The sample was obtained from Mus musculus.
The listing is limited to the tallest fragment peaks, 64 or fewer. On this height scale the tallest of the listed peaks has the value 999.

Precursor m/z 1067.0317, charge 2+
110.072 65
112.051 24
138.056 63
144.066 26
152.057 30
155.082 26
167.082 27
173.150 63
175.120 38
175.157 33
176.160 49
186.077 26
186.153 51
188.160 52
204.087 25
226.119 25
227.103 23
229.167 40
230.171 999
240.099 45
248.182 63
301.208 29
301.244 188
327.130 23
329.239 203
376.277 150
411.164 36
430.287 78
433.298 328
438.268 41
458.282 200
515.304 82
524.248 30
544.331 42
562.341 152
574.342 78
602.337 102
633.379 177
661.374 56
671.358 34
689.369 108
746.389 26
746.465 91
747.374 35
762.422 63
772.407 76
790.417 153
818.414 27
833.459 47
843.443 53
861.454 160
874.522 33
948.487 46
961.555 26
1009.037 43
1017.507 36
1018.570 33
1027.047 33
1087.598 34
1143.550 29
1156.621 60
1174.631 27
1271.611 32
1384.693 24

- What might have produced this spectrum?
  [TMT6plex]-VEGSSTASS[Phospho]GSQLAEGK[TMT6plex] [highly likely]

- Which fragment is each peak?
  376.277 = y1, 433.298 = y2, 562.341 = y3, 633.379 = y4, 746.465 = y5, 874.522 = y6, 961.555 = y7, 1018.570 = y8, 329.239 = b1, 458.282 = b2, 515.304 = b3, 602.337 = b4, 689.369 = b5, 790.417 = b6, 861.454 = b7, 948.487 = b8, 544.331 = y3-H2O, 1087.598 = y9-H3PO4, 1174.631 = y10-H3PO4, 671.358 = b5-H2O, 772.407 = b6-H2O, 843.443 = b7-H2O, 1017.507 = b9-H3PO4, 301.244 = a1, 430.287 = a2, 574.342 = a4, 661.374 = a5, 762.422 = a6, 833.459 = a7, 230.171 = intact tag

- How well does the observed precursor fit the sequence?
  Using the theoretical m/z of 1067.0275, one obtains an error of +4.0 ppm.

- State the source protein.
  Constitutive coactivator of PPAR-gamma-like protein 1 (FAM120A, Q6A0A9), residues 501 to 517.

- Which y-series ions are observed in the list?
  y1, y2, y3, y4, y5, y6, y7 and y8.